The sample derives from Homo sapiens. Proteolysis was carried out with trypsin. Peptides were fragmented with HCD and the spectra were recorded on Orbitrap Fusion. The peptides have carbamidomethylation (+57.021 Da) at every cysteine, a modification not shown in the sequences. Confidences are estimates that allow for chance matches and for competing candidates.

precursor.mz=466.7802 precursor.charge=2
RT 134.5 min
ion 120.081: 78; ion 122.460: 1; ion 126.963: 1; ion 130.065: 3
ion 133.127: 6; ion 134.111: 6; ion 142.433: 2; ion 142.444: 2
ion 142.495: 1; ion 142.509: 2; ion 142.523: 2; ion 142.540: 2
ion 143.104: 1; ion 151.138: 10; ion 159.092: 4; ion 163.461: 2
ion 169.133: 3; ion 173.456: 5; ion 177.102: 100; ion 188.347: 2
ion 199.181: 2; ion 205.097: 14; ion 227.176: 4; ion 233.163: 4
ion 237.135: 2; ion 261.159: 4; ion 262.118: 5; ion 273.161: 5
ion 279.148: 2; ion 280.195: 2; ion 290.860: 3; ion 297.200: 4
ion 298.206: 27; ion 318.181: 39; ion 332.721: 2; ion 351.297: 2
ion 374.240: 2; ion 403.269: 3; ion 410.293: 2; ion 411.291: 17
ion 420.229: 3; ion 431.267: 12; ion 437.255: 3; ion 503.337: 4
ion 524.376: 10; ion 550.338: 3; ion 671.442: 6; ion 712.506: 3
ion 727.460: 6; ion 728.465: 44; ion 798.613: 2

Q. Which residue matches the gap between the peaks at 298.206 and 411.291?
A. Difference 113.085, in line with leucine or isoleucine (L/I) (residue mass 113.084).

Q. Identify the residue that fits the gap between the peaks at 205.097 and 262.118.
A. It works out to 57.021, which fits glycine (G) (residue mass 57.021).

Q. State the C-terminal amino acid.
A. K, that is, lysine.

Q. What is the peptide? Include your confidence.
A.
1) GFGFILFK(+4.03) (prob. 0.99)

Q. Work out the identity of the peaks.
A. 120.081 (Imm-F); 133.127 (y1-H2O); 134.111 (y1-NH3); 151.138 (y1); 177.102 (a2); 199.181 (internal IL-CO); 205.097 (b2); 227.176 (internal IL); 261.159 (internal FI); 262.118 (b3); 280.195 (y2-H2O); 298.206 (y2); 318.181 (internal GFI); 411.291 (y3); 431.267 (internal GFIL); 524.376 (y4); 671.442 (y5); 728.465 (y6)